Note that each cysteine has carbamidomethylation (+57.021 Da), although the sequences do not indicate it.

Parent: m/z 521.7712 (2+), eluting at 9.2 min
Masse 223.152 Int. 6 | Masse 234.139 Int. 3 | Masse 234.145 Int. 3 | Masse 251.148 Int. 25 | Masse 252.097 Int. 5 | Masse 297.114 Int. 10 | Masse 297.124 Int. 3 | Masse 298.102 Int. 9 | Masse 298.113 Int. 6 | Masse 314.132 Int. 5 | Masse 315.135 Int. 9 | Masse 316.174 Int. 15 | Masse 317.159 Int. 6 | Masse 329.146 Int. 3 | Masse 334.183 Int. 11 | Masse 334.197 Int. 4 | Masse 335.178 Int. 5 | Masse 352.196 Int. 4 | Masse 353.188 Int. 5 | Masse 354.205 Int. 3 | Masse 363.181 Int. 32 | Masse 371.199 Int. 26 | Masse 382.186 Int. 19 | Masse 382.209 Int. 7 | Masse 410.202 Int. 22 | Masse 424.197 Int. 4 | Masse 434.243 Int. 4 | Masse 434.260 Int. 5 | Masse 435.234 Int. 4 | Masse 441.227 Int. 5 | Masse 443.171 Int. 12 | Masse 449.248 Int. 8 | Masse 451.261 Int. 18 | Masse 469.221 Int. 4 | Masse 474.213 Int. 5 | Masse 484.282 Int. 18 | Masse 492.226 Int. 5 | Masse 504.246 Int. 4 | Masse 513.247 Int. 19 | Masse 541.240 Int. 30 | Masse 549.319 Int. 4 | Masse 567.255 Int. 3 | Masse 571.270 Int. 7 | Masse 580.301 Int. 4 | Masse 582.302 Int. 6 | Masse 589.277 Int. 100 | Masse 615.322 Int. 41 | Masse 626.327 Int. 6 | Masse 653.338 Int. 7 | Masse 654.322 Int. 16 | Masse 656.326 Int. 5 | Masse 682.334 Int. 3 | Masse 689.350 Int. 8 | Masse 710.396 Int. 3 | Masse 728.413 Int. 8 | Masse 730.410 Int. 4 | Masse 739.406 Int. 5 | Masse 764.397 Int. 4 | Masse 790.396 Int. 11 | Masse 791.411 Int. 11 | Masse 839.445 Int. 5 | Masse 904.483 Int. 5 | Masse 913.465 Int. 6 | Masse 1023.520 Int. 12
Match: QGEIMLHSK
How sure: 98%
Molecular formula: C44H75N13O14S
Calculated mass: 1041.5277 Da
Precursor error: +0.1 ppm
Protein: Hephaestin (cp, A0A8C9YR00)
Neutral mass: 1041.528 Da
What each peak is:
- y2, 234.15
- y3, 371.20
- y4, 484.28
- y5, 615.32
- y6, 728.41
- b3, 315.14
- y3-H2O, 353.19
- y4-NH3++, 234.14
- y6-H2O, 710.40
- y7-H2O, 839.45
- b3-H2O, 297.12
- b3-NH3, 298.10
- b4-H2O, 410.20
- b5-H2O, 541.24
- b6-H2O, 654.32
- int(MLH), 382.19
- int(MLHS), 469.22
Looks chimeric with: HLTVPESEK [z=2] - b2 251.15, b3 352.20, b4 451.26, y4 492.23, y5 589.28

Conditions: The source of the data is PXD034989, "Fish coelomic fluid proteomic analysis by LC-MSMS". Proteins were digested with trypsin. The instrument used was timsTOF Pro.